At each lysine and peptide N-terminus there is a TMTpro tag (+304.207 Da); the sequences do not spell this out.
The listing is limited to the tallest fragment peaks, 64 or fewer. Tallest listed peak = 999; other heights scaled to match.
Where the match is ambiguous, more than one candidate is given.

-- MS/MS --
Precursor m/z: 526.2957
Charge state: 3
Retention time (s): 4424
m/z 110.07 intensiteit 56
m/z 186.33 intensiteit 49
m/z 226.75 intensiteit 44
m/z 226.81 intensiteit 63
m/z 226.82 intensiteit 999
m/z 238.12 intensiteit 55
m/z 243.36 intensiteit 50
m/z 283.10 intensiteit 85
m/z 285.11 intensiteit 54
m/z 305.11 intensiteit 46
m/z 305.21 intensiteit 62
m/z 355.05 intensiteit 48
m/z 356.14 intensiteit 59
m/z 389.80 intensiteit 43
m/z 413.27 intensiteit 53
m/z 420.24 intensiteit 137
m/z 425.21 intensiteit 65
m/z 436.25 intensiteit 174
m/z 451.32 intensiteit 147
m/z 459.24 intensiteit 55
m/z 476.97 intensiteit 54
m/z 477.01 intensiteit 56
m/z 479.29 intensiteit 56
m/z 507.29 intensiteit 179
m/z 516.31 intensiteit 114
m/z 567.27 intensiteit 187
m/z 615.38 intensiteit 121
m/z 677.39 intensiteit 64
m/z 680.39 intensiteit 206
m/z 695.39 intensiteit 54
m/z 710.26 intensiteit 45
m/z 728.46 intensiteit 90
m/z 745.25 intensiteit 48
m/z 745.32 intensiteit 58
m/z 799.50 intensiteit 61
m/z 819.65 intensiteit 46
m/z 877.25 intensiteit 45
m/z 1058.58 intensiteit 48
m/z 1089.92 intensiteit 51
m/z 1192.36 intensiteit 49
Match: DM[+15.9949]PNALVEVLR, 99%
Elemental formula: C62[13C]7H118N16[15N]2O21S | Calculated monoisotopic mass: 1575.8615 Da | Precursor error: +2.4 ppm | Matched intensity: 19% | Cleavages seen: 6 of 10 | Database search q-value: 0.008 | Stretches of unproven order: P3-N4, E8-R11
Fragment matches: [(305.21, "cleaved tag"), (420.24, "b1"), (516.31, "y4"), (567.27, "b2"), (615.38, "y5"), (728.46, "y6"), (799.50, "y7")]

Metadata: Proteins were digested with trypsin. Instrument: Orbitrap Fusion Lumos.